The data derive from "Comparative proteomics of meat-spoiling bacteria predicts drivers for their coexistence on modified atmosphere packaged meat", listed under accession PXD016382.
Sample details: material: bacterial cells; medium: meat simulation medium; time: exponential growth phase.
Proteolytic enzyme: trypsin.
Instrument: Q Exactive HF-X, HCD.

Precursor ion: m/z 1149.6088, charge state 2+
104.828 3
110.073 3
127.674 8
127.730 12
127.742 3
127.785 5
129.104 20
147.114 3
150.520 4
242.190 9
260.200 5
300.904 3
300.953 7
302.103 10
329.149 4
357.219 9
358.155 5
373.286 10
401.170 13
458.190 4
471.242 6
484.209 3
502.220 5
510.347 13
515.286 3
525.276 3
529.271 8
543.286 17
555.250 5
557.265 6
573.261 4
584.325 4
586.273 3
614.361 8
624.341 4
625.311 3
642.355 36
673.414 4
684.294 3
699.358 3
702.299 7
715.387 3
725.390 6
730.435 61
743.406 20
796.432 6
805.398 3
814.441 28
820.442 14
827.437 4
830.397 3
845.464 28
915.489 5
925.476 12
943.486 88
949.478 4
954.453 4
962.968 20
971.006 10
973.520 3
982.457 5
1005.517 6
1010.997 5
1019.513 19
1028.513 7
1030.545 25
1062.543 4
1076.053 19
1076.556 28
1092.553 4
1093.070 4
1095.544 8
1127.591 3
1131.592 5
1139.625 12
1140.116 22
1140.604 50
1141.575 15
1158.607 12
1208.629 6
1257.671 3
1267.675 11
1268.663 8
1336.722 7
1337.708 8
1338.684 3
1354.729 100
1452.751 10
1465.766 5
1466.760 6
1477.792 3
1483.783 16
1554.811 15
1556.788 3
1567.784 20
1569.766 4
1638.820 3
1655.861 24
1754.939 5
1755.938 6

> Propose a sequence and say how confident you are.
LKDGEVTQEPVNGSNGYHIIK, probability 99%

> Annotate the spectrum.
110.073 → imm H
129.104 → y1-H2O
147.114 → y1
242.190 → b2
260.200 → y2
302.103 → int(DGE)
357.219 → b3
358.155 → int(GYH)
373.286 → y3
401.170 → int(DGEV)
471.242 → int(GYHI)
510.347 → y4
525.276 → b5-H2O
543.286 → b5
614.361 → a6
624.341 → b6-H2O
642.355 → b6
673.414 → y5
725.390 → b7-H2O
730.435 → y6
743.406 → b7
954.453 → b18-H2O^2
1010.997 → b19-H2O^2
1076.556 → b20^2
1093.070 → y20^2
1140.604 → precursor-H2O^2
1755.938 → y16

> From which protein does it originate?
Foldase protein PrsA (prsA, A0AAW9K647, Carnobacterium maltaromaticum), residues 205 to 225.